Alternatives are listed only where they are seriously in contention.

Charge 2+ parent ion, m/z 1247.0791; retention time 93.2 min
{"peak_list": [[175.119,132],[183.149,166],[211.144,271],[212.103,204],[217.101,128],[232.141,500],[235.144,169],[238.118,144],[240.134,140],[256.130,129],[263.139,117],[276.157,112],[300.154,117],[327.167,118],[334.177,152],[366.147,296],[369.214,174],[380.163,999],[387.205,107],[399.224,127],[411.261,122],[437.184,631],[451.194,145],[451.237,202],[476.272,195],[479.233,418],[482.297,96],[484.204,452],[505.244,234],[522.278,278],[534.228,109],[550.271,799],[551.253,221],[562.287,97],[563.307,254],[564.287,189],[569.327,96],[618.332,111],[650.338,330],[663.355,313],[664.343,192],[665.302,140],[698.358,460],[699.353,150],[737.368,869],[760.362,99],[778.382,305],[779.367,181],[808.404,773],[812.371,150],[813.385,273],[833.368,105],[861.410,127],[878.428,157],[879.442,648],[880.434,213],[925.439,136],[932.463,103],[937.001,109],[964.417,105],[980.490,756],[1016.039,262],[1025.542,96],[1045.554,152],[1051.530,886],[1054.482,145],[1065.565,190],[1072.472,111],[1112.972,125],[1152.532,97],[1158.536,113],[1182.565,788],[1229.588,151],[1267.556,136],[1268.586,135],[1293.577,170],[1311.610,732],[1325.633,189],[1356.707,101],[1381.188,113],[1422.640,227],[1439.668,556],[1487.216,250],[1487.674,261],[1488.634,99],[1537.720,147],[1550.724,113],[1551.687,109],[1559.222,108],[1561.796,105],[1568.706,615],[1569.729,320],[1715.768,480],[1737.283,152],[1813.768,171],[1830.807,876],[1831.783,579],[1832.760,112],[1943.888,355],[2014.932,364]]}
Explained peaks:
380.163: b3
1051.530: y11
1830.807: y17
737.368: y7
550.271: b5
1182.565: b10
808.404: y8
980.490: y10
1311.610: b11
879.442: y9
437.184: int CYVA
1568.706: y15
1439.668: y14
1715.768: y16
479.233: b4
2014.932: y19
1943.888: y18
650.338: y6
663.355: b6
778.382: b7
366.147: int CYV
522.278: a5
563.307: y5
1422.640: y14-NH3
451.237: a4
476.272: y4
1813.768: y17-NH3
1293.577: b11-H2O
235.144: int YV-CO
334.177: int YVA
1054.482: b9
925.439: b8
217.101: b2
399.224: int VALD
300.154: int ALD
263.139: int YV
276.157: y2
1551.687: y15-NH3
760.362: b7-H2O
Match: LCYVALDFEQEMATAASSSSLEK (firm)
PTMs: none | Precursor error: -0.6 ppm | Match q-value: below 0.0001 | Precursor neutral mass: 2492.144 Da

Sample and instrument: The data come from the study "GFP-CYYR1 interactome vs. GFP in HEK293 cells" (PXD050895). Organism(s): Homo sapiens. Experimental condition: strain: HEK293; material: cell lysate; extract: GFP-Trap affinity pull-down. The protease here was trypsin. Peptides were fragmented with HCD and the spectra were recorded on Q Exactive HF-X.